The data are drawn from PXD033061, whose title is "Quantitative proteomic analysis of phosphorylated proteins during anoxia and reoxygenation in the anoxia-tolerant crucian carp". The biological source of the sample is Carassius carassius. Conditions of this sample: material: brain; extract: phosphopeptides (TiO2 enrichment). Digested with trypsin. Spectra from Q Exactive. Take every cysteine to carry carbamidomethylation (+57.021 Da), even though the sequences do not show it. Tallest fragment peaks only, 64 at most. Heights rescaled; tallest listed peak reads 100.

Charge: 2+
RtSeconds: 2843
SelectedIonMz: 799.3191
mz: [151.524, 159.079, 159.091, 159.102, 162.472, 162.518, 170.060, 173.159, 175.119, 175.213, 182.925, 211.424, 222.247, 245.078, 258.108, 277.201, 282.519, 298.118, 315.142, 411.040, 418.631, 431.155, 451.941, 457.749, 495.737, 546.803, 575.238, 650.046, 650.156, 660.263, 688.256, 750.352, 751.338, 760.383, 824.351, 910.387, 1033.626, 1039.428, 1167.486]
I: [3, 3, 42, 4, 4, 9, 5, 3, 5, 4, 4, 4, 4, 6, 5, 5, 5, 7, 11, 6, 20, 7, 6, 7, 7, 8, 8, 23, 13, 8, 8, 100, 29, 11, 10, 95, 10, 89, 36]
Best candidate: DEWQECPYNNSR (99%)
Theoretical neutral mass: 1596.6263 Da | Error: -1.7 ppm | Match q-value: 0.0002 | Stretches of unproven order: D1-E2, P7-S11
Ion assignments: 750.35 y6; 910.39 y7; 1039.43 y8; 159.09 imm(W); 1167.49 y9; 688.26 b5; 660.26 a5; 575.24 y9-H2O^2; 431.16 b3; 245.08 b2; 258.11 int QE; 175.12 y1